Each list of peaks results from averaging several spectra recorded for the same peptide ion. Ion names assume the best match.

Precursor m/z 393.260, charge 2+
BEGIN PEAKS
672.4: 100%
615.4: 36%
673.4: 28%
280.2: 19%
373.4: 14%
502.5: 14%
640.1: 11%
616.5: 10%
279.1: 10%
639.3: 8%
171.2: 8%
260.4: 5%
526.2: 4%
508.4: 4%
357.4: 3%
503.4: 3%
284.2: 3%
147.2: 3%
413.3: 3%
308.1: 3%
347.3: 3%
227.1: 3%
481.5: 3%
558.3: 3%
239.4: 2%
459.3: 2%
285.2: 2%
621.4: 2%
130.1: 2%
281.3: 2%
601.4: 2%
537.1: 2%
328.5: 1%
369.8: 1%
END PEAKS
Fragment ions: {"147.2": "y1", "260.4": "y2", "373.4": "y3", "502.5": "y4", "615.4": "y5", "672.4": "y6", "171.2": "b2", "284.2": "b3", "413.3": "b4", "526.2": "b5", "639.3": "b6", "508.4": "b5-H2O", "621.4": "b6-H2O", "503.4": "y4 M+1", "616.5": "y5 M+1", "673.4": "y6 M+1"}
Call: IGLEILK (99%)
Molecular formula: C37H68N8O10; Monoisotopic mass: 784.5058 Da; Intensity explained: 77%; Protein match: Transaldolase B (talB, P0A870); Position in protein: 81-87; Taxon: Escherichia coli; Residues whose order the peaks leave open: none

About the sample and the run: This sample is of Escherichia coli origin. The peptide ions were fragmented by CID. The fragment scans are low resolution (about ±0.5 m/z).